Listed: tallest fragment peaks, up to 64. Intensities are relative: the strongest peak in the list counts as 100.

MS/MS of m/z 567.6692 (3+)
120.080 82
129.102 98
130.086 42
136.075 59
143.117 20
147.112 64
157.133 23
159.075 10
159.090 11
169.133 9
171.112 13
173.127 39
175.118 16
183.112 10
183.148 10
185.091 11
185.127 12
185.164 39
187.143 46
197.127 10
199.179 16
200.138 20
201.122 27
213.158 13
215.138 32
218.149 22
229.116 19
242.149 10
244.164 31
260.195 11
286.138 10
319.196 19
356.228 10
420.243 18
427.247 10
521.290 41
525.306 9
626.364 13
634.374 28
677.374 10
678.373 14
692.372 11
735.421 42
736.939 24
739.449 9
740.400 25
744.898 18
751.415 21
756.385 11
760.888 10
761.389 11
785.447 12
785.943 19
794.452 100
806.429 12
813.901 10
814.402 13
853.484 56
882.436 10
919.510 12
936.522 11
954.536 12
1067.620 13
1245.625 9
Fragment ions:
147.112	y(1)
218.149	y(2)
319.196	y(3)
420.243	y(4)
521.290	y(5)
634.374	y(6)
735.421	y(7)
736.939	y(14)^2+
794.452	y(15)^2+
229.116	b(2)
626.364	b(6)
739.449	b(7)
853.484	b(8)
427.247	b(8)^2+
1067.620	b(10)
129.102	y(1)-H2O
130.086	y(1)-NH3
200.138	y(2)-H2O
785.447	y(15)-H2O^2+
785.943	y(15)-NH3^2+
525.306	b(10)-H2O^2+
201.122	a(2)
Possible identities:
  IDALRGLNITITTTAK (0.99)
Elemental formula: C74H133N21O24
Calculated monoisotopic mass: 1699.9832 Da
Mass error: +1.5 ppm
Intensity explained: 48%
Precursor neutral mass: 1699.986 Da
Order not fixed by the main ion series: A3-G6

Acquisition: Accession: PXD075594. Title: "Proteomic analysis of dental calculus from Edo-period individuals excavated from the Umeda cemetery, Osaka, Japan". The peptides come from proteins digested with trypsin. Data were collected with HCD fragmentation on Q Exactive Plus.